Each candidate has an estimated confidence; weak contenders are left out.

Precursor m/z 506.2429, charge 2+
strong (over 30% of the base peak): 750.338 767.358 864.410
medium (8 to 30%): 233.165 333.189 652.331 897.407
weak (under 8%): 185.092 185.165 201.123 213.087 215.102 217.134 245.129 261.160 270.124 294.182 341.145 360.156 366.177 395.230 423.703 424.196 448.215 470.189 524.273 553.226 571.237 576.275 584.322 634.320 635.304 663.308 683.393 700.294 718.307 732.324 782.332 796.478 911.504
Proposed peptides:
1. FPDQETFK: high
Mods: none; Elemental formula: C47H66N10O15; Mass error: +0.3 ppm; Explained intensity: 73%; Bonds covered: 6 of 7; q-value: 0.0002; Taxon: Saccharomyces cerevisiae; Neutral mass: 1010.471 Da
Assigned peaks: 185.092 internal-PD-CO, 213.087 internal-PD, 217.134 a2, 245.129 b2, 294.182 y2, 341.145 internal-PDQ, 360.156 b3, 395.230 y3, 423.703 y7-H2O²⁺, 424.196 y7-NH3²⁺, 470.189 internal-PDQE, 524.273 y4, 571.237 internal-PDQET, 634.320 y5-H2O, 635.304 y5-NH3, 652.331 y5, 700.294 b6-H2O, 718.307 b6, 750.338 y6-NH3, 767.358 y6, 864.410 y7

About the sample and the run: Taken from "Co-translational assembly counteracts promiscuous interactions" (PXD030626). The analysed material came from Saccharomyces cerevisiae. Sample conditions: material: affinity pull-down eluate. The proteins underwent trypsin digestion. Measurements were performed with Orbitrap Fusion Lumos as the instrument. The software merged each recognised isotope cluster into one peak at charge 1.